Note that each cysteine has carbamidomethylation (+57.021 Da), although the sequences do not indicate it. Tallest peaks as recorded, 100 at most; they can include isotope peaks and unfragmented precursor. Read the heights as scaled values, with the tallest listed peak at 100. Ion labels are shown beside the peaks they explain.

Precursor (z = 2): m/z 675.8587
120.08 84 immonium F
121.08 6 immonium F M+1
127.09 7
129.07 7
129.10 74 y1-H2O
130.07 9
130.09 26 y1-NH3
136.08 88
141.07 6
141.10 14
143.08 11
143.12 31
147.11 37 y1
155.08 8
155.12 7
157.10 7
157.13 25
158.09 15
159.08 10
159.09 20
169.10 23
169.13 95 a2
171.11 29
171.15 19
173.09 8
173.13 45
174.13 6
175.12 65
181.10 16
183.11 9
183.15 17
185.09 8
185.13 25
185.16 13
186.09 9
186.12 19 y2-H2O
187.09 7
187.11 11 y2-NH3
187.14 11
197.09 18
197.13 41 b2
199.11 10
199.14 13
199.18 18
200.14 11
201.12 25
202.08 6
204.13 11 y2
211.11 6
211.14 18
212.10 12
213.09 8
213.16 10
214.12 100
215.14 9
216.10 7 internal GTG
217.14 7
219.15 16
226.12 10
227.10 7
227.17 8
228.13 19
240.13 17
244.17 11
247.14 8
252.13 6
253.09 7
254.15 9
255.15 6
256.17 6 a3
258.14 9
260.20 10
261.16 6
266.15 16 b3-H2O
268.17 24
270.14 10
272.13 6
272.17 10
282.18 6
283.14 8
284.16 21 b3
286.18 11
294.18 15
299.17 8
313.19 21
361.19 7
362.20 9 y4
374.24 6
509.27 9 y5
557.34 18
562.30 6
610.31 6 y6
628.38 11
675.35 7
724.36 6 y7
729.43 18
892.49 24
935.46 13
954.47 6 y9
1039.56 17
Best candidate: PVSLMVNTFGTGK
Chance of being right: 98%
Chemical formula: C60H99N15O18S; Calculated monoisotopic mass: 1349.7013 Da; Explained intensity: 28%; Cleavages seen: 9 of 12; Observed mass: 1349.703 Da; Residues the ladder does not order: P1-V2, M5-V6, G10-T11

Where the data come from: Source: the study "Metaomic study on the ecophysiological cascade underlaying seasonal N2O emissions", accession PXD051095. Sample conditions: organism: wastewater treatment plant microbial community; extract: total protein, tryptic peptides. Digest: trypsin. The instrument was Q Exactive Plus, and the fragmentation method was HCD.